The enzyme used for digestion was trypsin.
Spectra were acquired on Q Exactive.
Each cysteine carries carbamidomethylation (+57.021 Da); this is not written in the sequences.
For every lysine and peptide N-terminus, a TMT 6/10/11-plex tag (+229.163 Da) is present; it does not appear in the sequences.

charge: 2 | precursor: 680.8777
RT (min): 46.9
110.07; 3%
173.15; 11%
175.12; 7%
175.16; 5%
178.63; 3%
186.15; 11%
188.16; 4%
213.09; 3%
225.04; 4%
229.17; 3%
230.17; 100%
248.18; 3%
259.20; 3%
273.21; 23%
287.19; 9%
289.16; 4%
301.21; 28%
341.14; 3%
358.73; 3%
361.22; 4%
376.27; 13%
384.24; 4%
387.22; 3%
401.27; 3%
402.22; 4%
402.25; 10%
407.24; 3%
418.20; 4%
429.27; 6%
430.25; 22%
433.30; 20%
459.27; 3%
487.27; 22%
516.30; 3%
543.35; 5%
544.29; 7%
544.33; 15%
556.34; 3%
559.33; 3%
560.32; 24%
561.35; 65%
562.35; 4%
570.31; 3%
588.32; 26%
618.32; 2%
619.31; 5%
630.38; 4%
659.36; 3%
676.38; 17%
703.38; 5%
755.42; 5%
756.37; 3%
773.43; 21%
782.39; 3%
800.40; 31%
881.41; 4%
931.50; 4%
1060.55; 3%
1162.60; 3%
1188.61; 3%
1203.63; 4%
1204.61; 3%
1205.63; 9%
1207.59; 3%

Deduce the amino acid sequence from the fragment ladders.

The precursor's neutral mass is 1359.741 Da, given m/z 680.8777 and charge 2+.

From the C-terminus, the y series, with water plus one proton (19.018) as its origin:
y1 376.27: +357.25 = K(+229.16)
y2 433.30: +57.03 = G
y3 561.35: +128.05 = Q
y4 676.38: +115.03 = possibly D
y5 773.43: +97.05 = P
y7 931.50: +158.07 = possibly A + S, or G + T (order not shown)
y8 1060.55: +129.05 = E
The gap from the last y ion to the whole peptide (MH+) is 300.20, which corresponds to A with the terminal +229.16

b ions in order from the N-terminus, measured from a proton (1.007):
b1 301.21: +300.20 = A with the terminal +229.16
b2 430.25: +129.04 = E
b3 487.27: +57.02 = G
b4 588.32: +101.05 = T
b6 800.40: +212.08 = possibly D + P (order not shown)
Going from the last b ion to the whole peptide (MH+ minus water): 542.34 = unidentified residues

Together the steps give AEGTP<gap 115.03>QGK, with each open stretch written as its mass.

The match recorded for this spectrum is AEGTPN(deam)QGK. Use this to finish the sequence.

115.03 = N(deam) (calculated 115.027)
Its calculated mass is 1359.740 Da, and the precursor gives 1359.741.

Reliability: 0.99
Fragment assignments:
  376.27 y1
  433.30 y2
  561.35 y3
  676.38 y4
  773.43 y5
  387.22 y5(2+)
  931.50 y7
  1060.55 y8
  301.21 b1
  430.25 b2
  487.27 b3
  588.32 b4
  800.40 b6
  543.35 y3-18
  544.33 y3-17
  659.36 y4-17
  570.31 b4-18
  782.39 b6-18
  273.21 a1
  402.25 a2
  459.27 a3
  560.32 a4
  213.09 internal PN(deam)
  341.14 internal PN(deam)Q
  230.17 whole tag